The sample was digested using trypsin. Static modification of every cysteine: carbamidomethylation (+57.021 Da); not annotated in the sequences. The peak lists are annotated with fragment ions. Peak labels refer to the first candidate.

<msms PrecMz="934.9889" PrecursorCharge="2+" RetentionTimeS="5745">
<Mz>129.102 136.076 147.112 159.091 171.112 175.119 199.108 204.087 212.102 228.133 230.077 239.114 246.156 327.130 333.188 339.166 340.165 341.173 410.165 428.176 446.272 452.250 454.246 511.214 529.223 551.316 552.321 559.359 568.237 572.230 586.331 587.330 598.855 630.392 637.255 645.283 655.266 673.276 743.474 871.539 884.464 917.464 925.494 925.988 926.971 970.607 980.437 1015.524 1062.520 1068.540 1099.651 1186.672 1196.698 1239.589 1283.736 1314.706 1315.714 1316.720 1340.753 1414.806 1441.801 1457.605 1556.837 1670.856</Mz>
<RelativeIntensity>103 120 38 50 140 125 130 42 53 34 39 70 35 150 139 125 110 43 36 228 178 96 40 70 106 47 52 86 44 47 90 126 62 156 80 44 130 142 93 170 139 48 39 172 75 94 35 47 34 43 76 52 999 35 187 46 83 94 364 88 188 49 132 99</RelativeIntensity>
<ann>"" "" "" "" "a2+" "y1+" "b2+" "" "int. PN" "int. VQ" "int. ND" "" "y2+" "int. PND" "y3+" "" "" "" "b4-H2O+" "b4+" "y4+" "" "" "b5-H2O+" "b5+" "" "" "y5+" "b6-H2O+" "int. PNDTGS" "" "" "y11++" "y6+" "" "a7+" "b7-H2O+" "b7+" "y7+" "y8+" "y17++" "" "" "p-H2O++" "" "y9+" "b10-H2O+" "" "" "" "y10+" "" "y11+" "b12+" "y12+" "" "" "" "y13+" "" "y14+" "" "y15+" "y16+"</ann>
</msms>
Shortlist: {"TPNDTGSPEVQIAILSAR": 0.99}
Error: -0.4 ppm | Precursor neutral mass: 1867.963 Da | Order not shown by the fragments: none